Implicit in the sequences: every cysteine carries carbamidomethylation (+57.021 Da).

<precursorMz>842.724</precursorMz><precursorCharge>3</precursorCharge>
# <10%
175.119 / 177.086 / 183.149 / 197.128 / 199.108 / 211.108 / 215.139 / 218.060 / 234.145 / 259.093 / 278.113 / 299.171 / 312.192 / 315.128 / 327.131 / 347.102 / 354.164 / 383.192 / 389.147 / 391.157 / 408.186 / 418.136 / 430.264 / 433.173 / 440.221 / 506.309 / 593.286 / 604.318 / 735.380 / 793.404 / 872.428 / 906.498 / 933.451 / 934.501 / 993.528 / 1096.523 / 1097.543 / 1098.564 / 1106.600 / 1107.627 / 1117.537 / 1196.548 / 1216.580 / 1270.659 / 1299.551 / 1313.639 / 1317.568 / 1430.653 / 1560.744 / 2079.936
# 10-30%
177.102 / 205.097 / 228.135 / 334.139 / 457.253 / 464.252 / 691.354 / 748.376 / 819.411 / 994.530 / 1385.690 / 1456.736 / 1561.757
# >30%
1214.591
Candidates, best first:
1. EELANFHPDYTIYNAGSFPANR - 0.90
Formula: C114H160N30O36 | Intensity explained: 21% | Bond coverage: 10 of 21 | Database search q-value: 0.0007 | Measured neutral mass: 2525.150 Da
Peaks accounted for:
mz,ion
175.119,y1
259.093,b2
299.171,int. LAN
354.164,b3-H2O
440.221,y4-NH3
457.253,y4
604.318,y5
691.354,y6
748.376,y7
819.411,y8
933.451,y9
1096.523,y10
1299.551,b11-H2O
1317.568,b11
1430.653,b12

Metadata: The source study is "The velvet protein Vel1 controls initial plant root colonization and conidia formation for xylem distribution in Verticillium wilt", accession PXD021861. The sample is from Verticillium dahliae JR2. Recorded for this sample: strain: JR2; material: mycelium; medium: potato dextrose medium; time: 72 h growth; extract: GFP-Trap affinity pull-down. The peptides result from digestion with trypsin. Acquired on Q Exactive HF. Fragment m/z values are singly charged equivalents where a charge could be assigned, and as recorded otherwise.